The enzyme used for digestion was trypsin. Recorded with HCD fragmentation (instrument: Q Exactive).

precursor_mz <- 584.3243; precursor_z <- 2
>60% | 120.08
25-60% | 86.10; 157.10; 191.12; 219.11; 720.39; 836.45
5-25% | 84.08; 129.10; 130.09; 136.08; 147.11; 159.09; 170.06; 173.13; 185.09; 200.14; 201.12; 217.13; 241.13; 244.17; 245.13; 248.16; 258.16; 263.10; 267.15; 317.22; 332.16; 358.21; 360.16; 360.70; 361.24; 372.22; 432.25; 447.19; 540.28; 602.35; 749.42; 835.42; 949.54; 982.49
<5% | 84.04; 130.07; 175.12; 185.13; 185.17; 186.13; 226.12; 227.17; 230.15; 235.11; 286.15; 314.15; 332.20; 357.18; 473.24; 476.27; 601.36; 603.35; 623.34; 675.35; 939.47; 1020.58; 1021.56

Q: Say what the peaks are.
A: 84.08 Imm-K-NH3, 86.10 Imm-L/I, 120.08 Imm-F, 129.10 y_1-H2O+, 130.09 y_1-NH3+, 147.11 y_1+, 173.13 internal-LS-CO, 185.13 internal-AL, 191.12 a_2+, 201.12 internal-LS, 219.11 b_2+, 235.11 internal-SF, 317.22 y_3+, 332.20 b_3+, 357.18 internal-GLDA, 432.25 y_4+, 602.35 y_6+, 749.42 y_7+, 836.45 y_8+, 949.54 y_9+

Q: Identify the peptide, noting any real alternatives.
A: FALSFGLDAVK
Confidence: 99%

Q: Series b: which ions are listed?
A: b2 and b3.

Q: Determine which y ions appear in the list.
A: y1, y3, y4, y6, y7, y8 and y9.